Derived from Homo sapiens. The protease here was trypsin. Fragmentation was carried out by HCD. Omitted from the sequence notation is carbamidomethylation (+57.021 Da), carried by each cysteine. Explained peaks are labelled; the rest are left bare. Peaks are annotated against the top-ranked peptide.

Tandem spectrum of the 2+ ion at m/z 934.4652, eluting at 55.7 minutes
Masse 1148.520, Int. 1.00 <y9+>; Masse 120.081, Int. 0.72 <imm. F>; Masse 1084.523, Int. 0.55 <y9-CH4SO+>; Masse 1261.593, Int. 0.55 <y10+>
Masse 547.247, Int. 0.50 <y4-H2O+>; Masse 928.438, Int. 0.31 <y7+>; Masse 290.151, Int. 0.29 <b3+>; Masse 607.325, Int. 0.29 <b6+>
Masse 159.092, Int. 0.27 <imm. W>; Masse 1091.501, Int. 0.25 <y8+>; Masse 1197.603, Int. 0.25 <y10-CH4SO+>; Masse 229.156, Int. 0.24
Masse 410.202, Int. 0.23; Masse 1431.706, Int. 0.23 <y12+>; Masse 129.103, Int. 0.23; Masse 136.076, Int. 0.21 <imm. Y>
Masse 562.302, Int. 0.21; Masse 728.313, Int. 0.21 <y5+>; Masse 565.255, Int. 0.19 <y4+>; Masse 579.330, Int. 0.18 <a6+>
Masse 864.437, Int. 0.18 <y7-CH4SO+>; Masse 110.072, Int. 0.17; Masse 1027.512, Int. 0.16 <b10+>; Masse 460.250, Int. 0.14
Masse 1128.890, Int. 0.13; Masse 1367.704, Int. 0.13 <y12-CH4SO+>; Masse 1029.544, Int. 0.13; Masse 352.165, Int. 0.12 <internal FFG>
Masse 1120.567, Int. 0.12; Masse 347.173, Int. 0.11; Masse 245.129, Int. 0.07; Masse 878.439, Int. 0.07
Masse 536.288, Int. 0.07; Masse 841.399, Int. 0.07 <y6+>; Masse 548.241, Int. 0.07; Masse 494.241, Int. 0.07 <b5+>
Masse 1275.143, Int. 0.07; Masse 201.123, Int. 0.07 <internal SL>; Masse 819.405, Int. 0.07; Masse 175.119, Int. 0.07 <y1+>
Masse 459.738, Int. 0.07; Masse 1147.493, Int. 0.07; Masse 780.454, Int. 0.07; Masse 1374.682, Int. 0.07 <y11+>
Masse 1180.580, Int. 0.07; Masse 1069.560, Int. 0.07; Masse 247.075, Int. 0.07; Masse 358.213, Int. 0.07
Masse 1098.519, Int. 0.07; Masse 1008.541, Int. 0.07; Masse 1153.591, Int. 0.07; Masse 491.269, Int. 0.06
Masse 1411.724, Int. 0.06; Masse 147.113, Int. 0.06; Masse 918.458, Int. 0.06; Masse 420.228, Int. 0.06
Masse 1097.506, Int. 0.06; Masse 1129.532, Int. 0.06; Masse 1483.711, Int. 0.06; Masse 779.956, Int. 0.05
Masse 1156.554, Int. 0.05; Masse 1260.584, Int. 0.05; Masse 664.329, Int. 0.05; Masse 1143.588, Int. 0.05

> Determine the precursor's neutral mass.
It comes to 1866.916 Da, via (m/z − 1.00728) × 2.

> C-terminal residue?
Arginine (R).

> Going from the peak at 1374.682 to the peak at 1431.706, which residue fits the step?
Observed difference: 57.024. Matching residue: glycine (G). Residue mass: 57.021.

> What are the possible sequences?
{"AAFFGLLGYSLYWM[Oxidation]GR": "99%"}

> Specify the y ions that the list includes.
y1, y4, y5, y6, y7, y8, y9, y10, y11 and y12.

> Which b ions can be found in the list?
b3, b5, b6 and b10.